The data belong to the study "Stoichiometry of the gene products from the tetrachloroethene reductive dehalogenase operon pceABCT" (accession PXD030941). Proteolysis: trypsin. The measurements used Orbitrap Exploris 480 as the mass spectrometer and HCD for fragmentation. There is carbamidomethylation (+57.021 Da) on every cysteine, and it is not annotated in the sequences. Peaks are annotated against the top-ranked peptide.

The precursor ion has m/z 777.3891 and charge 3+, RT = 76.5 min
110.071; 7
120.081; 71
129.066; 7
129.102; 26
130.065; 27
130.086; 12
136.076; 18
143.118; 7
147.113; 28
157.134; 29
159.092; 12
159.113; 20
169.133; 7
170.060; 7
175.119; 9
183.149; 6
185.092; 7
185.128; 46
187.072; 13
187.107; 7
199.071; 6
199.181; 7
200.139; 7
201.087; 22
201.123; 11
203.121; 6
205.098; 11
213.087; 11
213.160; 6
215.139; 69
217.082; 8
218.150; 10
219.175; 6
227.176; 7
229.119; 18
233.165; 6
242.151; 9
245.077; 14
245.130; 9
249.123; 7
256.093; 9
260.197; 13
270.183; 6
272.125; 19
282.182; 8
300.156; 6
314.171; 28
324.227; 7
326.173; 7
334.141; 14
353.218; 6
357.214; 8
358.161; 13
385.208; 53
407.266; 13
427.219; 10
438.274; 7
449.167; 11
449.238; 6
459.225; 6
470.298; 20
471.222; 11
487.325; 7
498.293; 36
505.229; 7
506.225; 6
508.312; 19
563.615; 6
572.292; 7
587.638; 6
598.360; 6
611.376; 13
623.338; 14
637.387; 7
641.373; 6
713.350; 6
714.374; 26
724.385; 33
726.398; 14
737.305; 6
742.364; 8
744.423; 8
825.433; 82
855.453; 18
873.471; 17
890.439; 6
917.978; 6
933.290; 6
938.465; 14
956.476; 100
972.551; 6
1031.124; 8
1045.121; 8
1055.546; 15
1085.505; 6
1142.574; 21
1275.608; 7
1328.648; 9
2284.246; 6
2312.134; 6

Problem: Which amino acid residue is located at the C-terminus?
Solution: Lysine (K).

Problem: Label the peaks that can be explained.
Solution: y1+ +K at 147.113, y2+ +L at 260.197, y3+ +F at 407.266, y4+ +T at 508.312, y5+ +D at 623.338, y6+ +T at 724.385, y7+ +T at 825.433, y8+ +M at 956.476, y9+ +V at 1055.546, y10+ +S at 1142.574, y12+ +GE at 1328.648, b2+ +LA at 185.128, b3+ +E at 314.171, b4+ +A at 385.208, b5+ +I at 498.293, b6+ +L at 611.376, b7+ +D at 726.398, b8+ +E at 855.453, b12+ at 1275.608, y1-H2O+ at 129.102, y1-NH3+ at 130.086, y8-H2O+ at 938.465, a2+ at 157.134, a4+ at 357.214, a5+ at 470.298, SV-CO internal at 159.113, GE internal at 187.072, SV internal at 187.107, ES-H2O internal at 199.071, IL-CO internal at 199.181, AE internal at 201.087, LD-CO internal at 201.123, FG internal at 205.098, ES internal at 217.082, IL internal at 227.176, LD internal at 229.119, DE internal at 245.077, TF internal at 249.123, AEA internal at 272.125, EFG internal at 334.141, LDE internal at 358.161, DEFG internal at 449.167, LDEF internal at 505.229, F immonium at 120.081

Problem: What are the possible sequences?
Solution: {"LAEAILDEFGESVMTTDTFLK": "confident"}

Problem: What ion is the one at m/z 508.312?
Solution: m/z 508.312 is identified as y4+, representing the last 4 residues (TFLK), charge 1+.

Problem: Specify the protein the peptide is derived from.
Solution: Adaptor protein MecA (GQ588_11480, A0A857DL45), residues 163 to 183.